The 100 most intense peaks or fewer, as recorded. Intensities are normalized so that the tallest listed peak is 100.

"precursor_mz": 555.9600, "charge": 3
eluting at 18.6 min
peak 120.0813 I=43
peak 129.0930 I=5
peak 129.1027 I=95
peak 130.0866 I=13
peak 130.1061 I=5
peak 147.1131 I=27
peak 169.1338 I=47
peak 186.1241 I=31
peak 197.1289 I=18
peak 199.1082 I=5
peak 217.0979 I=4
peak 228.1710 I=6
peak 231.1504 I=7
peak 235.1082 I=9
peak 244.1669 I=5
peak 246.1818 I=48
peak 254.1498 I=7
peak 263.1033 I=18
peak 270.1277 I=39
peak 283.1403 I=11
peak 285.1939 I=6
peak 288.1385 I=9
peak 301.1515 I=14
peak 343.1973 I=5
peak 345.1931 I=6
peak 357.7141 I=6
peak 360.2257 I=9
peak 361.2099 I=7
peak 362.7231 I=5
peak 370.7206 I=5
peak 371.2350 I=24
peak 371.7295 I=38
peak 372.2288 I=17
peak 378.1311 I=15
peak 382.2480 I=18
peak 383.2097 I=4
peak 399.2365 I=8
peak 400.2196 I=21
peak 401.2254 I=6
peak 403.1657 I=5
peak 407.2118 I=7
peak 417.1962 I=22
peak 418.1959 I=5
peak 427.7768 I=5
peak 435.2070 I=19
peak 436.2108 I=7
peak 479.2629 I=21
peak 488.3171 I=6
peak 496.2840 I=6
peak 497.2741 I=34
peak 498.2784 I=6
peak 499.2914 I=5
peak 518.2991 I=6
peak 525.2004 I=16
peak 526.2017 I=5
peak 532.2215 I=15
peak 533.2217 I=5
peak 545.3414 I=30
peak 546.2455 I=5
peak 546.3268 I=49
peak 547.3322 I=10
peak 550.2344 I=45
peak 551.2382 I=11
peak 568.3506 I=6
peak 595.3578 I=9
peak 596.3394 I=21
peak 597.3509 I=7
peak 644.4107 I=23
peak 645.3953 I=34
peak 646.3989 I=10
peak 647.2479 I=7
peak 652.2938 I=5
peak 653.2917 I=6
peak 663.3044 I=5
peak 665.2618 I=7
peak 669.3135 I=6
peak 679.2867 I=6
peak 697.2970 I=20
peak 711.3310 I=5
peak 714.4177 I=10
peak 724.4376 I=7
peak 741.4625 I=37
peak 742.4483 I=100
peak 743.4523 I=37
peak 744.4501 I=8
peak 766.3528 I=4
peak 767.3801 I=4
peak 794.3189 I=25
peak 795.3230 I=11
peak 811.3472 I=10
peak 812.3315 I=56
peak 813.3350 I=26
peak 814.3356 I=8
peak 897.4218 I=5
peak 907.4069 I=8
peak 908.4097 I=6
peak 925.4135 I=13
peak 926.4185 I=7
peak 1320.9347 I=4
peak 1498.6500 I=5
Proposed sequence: (+27.99)-MKFDFDIVLPWVK
Confidence in the match: likely
Alternatives: (+27.99)-MKFDFDVILPWVK [long shot]
These differ by one swap of neighbours.
Precursor neutral mass: 1664.858 Da
Fragment annotation for the first candidate: F immonium 120.0813, y(1)-H2O 129.1027, y(1)-NH3 130.0866, y(1)-H2O M+1 130.1061, y(1) 147.1131, y(2)-H2O 228.1710, y(2) 246.1818, b(2)-H2O 270.1277, b(2) 288.1385, y(6)-NH3²⁺ 362.7231, y(6)²⁺ 371.2350, DFD internal 378.1311, PWV internal 383.2097, a(3) 407.2118, b(3)-H2O 417.1962, b(3)-H2O M+1 418.1959, y(7)²⁺ 427.7768, b(3) 435.2070, b(3) M+1 436.2108, FDFD internal 525.2004, FDFD internal M+1 526.2017, b(4)-H2O 532.2215, b(4)-H2O M+1 533.2217, b(4) 550.2344, b(4) M+1 551.2382, b(5)-H2O 679.2867, b(5) 697.2970, y(6)-NH3 724.4376, y(6) 741.4625, b(6)-H2O 794.3189, b(6)-H2O M+1 795.3230, b(6) 812.3315, b(6) M+1 813.3350, b(6) M+2 814.3356, a(7) 897.4218, b(7)-H2O 907.4069, b(7)-H2O M+1 908.4097, b(7) 925.4135, b(7) M+1 926.4185

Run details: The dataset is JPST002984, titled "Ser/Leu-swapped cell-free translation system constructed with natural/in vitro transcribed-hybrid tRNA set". The protease used was trypsin. Fragmentation: HCD; instrument: Q Exactive.